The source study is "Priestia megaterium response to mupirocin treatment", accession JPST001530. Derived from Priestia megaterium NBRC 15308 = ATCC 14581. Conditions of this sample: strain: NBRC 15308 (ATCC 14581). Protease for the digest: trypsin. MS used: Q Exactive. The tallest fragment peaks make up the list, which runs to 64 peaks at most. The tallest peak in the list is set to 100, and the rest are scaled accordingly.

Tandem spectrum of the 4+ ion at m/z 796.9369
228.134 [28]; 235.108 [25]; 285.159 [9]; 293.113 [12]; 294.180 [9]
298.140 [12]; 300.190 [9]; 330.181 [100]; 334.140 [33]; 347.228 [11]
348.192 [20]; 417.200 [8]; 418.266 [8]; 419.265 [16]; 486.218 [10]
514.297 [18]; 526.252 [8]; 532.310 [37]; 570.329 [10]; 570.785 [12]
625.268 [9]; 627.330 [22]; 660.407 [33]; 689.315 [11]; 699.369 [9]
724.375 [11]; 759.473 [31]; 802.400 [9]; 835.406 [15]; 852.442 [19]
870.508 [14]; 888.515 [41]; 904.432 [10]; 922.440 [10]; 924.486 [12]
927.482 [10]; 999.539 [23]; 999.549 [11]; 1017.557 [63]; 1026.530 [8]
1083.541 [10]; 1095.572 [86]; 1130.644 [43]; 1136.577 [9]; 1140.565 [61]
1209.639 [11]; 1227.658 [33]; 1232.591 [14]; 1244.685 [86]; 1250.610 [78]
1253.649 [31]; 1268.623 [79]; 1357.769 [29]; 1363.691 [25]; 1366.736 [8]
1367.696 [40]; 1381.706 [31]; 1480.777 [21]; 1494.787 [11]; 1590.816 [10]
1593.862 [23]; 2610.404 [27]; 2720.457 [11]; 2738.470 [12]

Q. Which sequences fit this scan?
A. FSLVQGGNERPLSLTDLINLEEVKNASLK - near certain

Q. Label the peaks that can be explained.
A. 347.228 is y3 | 418.266 is y4 | 532.310 is y5 | 660.407 is y6 | 759.473 is y7 | 888.515 is y8 | 1017.557 is y9 | 1130.644 is y10 | 1244.685 is y11 | 1357.769 is y12 | 2610.404 is y24 | 2738.470 is y25 | 235.108 is b2 | 348.192 is b3 | 514.297 is y5-H2O | 870.508 is y8-H2O | 999.549 is y9-H2O | 1227.658 is y11-NH3 | 2720.457 is y25-H2O | 330.181 is b3-H2O | 1367.696 is b13-H2O | 228.134 is int(VQ) | 300.190 is int(SLV) | 417.200 is int(SLTD) | 486.218 is int(NLEE)
Likely co-fragmented peptide: FGEYPAEVEYLFK, charge 2, m/z 796.39; its peaks: 294.180 is y2 | 334.140 is b3 | 570.329 is y4 | 699.369 is y5 | 927.482 is y7 | 1095.572 is y9